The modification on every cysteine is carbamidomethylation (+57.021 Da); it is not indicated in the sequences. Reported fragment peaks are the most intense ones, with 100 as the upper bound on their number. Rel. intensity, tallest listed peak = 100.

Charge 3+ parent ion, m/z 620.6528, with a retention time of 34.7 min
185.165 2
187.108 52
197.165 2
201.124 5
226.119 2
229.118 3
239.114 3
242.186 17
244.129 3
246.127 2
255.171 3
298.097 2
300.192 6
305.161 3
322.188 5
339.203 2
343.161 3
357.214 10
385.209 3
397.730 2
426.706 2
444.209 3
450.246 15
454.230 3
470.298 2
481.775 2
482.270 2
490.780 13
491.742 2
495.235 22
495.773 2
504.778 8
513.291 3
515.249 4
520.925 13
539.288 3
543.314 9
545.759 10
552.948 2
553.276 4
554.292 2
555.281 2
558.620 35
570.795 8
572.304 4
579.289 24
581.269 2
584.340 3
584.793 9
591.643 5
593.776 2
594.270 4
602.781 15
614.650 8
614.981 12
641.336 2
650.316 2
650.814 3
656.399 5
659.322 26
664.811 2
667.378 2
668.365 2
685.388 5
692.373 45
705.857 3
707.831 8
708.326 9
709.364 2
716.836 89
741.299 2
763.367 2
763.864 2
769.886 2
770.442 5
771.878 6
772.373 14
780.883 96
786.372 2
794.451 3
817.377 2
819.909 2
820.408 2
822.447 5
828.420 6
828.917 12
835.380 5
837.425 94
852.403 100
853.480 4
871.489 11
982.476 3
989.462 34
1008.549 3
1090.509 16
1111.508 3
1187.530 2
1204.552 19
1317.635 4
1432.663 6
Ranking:
- SVLKDINTHCLEQFR - 99%
Molecular formula: C80H130N24O25S; Theoretical neutral mass: 1858.9360 Da; Error: +0.3 ppm; Explained intensity: 89%; Bonds covered: 13 of 14; Protein's organism: Chaetomium thermophilum; Stretches of unproven order: F14-R15
Peak identities: y2 (322.188) | y3 (450.246) | y4 (579.289) | y5 (692.373) | y6 (852.403) | y6^2+ (426.706) | y7 (989.462) | y7^2+ (495.235) | y8 (1090.509) | y8^2+ (545.759) | y9 (1204.552) | y9^2+ (602.781) | y10 (1317.635) | y10^2+ (659.322) | y11 (1432.663) | y11^2+ (716.836) | y12^2+ (780.883) | y12^3+ (520.925) | y13^2+ (837.425) | y13^3+ (558.620) | y14^3+ (591.643) | b2 (187.108) | b3 (300.192) | b5 (543.314) | b6 (656.399) | b7 (770.442) | b8 (871.489) | b9 (1008.549) | b9^2+ (504.778) | b10^2+ (584.793) | b11^2+ (641.336) | b12^2+ (705.857) | b13^2+ (769.886) | y2-NH3 (305.161) | y6-NH3 (835.380) | y9-NH3 (1187.530) | y9-H2O^2+ (593.776) | y9-NH3^2+ (594.270) | y10-H2O^2+ (650.316) | y10-NH3^2+ (650.814) | y11-H2O^2+ (707.831) | y11-NH3^2+ (708.326) | y12-H2O^2+ (771.878) | y12-NH3^2+ (772.373) | y13-H2O^2+ (828.420) | y13-NH3^2+ (828.917) | b8-H2O (853.480) | b9-H2O^2+ (495.773) | p-H2O^3+ (614.650) | p-NH3^3+ (614.981) | int(DI-CO) (201.124) | int(DI) (229.118) | int(TH) (239.114) | int(LK) (242.186) | int(KD) (244.129) | int(HC) (298.097) | int(DIN) (343.161) | int(LKD) (357.214) | int(DINT) (444.209) | int(LKDI) (470.298)

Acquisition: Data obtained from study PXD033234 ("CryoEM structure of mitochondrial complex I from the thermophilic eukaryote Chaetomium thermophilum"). Material from Thermochaetoides thermophila was analysed. Experimental condition: material: purified mitochondrial complex I. Protein cleavage by trypsin. Fragmentation was carried out by HCD, with Orbitrap Fusion Lumos as the instrument.